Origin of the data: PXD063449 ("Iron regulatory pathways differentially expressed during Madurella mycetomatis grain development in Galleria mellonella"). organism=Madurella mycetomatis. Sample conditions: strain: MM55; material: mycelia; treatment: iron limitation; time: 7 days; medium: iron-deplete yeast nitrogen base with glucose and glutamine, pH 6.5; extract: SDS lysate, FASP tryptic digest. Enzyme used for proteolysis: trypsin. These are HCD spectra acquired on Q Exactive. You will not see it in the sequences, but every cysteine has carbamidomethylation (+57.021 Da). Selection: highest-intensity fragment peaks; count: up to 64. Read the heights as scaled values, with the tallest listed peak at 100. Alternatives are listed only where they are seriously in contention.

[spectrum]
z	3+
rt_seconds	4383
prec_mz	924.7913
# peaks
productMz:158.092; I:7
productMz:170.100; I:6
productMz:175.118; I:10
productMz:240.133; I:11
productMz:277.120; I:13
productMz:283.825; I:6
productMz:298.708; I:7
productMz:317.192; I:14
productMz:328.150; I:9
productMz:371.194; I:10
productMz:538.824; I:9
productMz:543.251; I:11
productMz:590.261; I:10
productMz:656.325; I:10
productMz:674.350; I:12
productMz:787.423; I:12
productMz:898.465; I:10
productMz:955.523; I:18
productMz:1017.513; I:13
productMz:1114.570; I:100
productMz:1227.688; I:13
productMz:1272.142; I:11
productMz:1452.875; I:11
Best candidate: PSRSDITCFNAGPAALPTEIIEDAAR (prob. 0.90)
Mods: only the fixed ones | Elemental formula: C118H190N34O41S | Monoisotopic mass: 2771.3548 Da | Precursor error: -1.0 ppm | Matched intensity: 66% | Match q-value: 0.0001 | Protein: phosphoserine transaminase (MMYC01_208577, A0A175W2P4) | Precursor neutral mass: 2771.352 Da | Stretches of unproven order: P1-D5, T7-L16, T18-E19, I21-D23
What each peak is:
| m/z | ion |
|---|---|
| 1114.570 | y10+ |
| 317.192 | y3+ |
| 1017.513 | y9+ |
| 674.350 | y6+ |
| 787.423 | y7+ |
| 543.251 | b5+ |
| 240.133 | internal-PAA |
| 898.465 | y8-H2O+ |
| 175.118 | y1+ |
| 656.325 | b6+ |
| 328.150 | internal-PTE |
| 158.092 | y1-NH3+ |